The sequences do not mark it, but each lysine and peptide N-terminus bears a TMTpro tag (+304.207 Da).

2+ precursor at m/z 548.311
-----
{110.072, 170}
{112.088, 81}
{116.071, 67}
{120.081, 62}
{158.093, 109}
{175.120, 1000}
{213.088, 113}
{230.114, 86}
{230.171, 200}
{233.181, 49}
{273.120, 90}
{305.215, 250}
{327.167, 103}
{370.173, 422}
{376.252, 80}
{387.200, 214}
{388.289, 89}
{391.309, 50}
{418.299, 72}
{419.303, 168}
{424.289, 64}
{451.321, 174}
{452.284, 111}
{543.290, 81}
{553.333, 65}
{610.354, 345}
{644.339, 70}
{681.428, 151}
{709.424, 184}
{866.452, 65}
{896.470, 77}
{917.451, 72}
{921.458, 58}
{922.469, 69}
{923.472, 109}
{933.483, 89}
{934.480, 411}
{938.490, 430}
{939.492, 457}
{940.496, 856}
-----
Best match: FTGVPDR
Assignment confidence: secure, 99%
Chemical formula: C43[13C]7H79N11[15N]2O14
Explained intensity: 45%
Bond coverage: 5 of 6
Measured neutral mass: 1094.607 Da
Fragment ions:
-----
{110.072, 170} "unassigned"
{112.088, 81} "R-NH3 immonium"
{116.071, 67} "unassigned"
{120.081, 62} "F immonium"
{158.093, 109} "y1-NH3"
{175.120, 1000} "y1"
{213.088, 113} "unassigned"
{230.114, 86} "unassigned"
{230.171, 200} "unassigned"
{233.181, 49} "unassigned"
{273.120, 90} "y2-NH3"
{305.215, 250} "tag ion"
{327.167, 103} "unassigned"
{370.173, 422} "y3-NH3"
{376.252, 80} "unassigned"
{387.200, 214} "y3"
{388.289, 89} "unassigned"
{391.309, 50} "unassigned"
{418.299, 72} "unassigned"
{419.303, 168} "unassigned"
{424.289, 64} "a1"
{451.321, 174} "unassigned"
{452.284, 111} "b1"
{543.290, 81} "y5"
{553.333, 65} "b2"
{610.354, 345} "b3"
{644.339, 70} "y6"
{681.428, 151} "a4"
{709.424, 184} "b4"
{866.452, 65} "unassigned"
{896.470, 77} "unassigned"
{917.451, 72} "unassigned"
{921.458, 58} "unassigned"
{922.469, 69} "unassigned"
{923.472, 109} "unassigned"
{933.483, 89} "unassigned"
{934.480, 411} "unassigned"
{938.490, 430} "unassigned"
{939.492, 457} "unassigned"
{940.496, 856} "unassigned"
-----

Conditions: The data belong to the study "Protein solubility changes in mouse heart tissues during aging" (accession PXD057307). The sample is from Mus musculus. Proteins were subjected to digestion with trypsin. Which instrument and fragmentation? Q Exactive HF and HCD.